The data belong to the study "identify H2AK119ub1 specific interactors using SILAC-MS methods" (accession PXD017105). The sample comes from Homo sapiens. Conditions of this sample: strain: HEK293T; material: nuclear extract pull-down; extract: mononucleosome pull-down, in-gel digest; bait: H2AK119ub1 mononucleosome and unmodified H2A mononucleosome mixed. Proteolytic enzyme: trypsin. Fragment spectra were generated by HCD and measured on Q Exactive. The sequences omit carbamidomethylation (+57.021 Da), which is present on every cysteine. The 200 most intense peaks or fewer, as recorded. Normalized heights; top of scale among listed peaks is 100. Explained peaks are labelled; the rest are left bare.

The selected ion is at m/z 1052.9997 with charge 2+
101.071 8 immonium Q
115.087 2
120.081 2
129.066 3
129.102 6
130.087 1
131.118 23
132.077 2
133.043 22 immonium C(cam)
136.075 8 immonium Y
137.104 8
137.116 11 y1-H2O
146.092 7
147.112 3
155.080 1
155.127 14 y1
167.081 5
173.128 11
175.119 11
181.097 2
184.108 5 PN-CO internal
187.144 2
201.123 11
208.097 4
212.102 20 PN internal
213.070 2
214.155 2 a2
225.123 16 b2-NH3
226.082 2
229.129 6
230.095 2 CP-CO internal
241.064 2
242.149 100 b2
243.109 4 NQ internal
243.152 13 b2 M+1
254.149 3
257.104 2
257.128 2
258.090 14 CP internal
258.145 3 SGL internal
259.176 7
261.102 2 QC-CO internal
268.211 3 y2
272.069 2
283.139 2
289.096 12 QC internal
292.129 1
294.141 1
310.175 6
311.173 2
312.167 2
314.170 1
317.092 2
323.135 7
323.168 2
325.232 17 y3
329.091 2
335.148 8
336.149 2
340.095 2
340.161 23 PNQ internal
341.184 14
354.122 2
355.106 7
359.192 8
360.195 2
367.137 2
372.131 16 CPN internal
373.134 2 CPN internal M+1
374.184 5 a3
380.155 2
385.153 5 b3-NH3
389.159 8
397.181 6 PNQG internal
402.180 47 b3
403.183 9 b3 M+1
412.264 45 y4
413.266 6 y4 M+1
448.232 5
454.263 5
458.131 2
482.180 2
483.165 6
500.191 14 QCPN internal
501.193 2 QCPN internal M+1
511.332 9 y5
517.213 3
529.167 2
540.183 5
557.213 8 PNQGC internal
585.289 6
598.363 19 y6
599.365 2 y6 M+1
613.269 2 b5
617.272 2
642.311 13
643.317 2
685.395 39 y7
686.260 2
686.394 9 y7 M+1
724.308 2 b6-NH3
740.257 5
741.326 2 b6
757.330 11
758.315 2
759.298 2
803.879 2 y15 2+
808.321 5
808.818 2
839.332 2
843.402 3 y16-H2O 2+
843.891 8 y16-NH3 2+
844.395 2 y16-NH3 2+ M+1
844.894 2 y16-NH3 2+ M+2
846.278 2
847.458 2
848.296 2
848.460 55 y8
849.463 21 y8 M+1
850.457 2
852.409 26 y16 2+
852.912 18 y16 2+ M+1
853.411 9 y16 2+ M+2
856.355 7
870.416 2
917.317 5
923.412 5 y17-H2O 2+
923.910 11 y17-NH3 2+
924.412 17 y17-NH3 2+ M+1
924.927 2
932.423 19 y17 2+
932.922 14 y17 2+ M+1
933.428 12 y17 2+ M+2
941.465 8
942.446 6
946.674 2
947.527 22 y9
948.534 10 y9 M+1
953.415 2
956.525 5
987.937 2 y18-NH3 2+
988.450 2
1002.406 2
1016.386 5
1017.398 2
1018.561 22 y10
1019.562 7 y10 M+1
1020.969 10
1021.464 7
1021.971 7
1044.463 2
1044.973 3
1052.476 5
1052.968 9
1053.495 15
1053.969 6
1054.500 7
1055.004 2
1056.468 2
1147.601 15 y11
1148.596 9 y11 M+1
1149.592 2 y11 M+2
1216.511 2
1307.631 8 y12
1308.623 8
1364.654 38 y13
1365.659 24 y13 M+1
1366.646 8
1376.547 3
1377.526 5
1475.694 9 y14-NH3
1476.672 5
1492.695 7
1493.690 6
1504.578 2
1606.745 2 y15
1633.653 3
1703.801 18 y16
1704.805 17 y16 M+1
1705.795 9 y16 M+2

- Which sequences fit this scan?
  IQCPNQGCEAVYSSVSGLK[Label:13C(6)15N(2)] - 0.99

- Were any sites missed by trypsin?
  No site was missed.